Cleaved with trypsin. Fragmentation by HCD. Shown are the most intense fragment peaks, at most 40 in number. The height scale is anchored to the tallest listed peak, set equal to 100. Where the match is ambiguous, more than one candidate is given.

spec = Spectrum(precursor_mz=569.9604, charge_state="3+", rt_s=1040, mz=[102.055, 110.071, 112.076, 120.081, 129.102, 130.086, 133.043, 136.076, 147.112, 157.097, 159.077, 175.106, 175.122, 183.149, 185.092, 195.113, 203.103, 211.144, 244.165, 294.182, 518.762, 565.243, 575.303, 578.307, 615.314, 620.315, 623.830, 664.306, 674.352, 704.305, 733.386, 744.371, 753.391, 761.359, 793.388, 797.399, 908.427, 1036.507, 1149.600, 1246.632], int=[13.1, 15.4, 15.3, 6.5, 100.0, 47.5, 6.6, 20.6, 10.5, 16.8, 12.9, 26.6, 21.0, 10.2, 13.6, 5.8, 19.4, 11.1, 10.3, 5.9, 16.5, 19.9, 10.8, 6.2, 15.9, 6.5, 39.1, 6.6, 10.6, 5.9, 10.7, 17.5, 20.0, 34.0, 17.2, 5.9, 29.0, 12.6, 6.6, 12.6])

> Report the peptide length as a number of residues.
Its length is 15 residues.

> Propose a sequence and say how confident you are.
TTSATPLKDNTQQFR (very strong)

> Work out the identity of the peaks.
120.081 (immonium F); 159.077 (int(SA)); 175.106 (a2); 175.122 (y1); 183.149 (int(PL-CO)); 185.092 (b2-H2O); 203.103 (b2); 211.144 (int(PL)); 518.762 (y8++); 575.303 (y9++); 578.307 (y4); 615.314 (y10-NH3++); 623.830 (y10++); 674.352 (y11++); 744.371 (y13-H2O++); 753.391 (y13++); 793.388 (y6); 908.427 (y7); 1036.507 (y8); 1149.600 (y9); 1246.632 (y10)

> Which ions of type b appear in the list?
b2.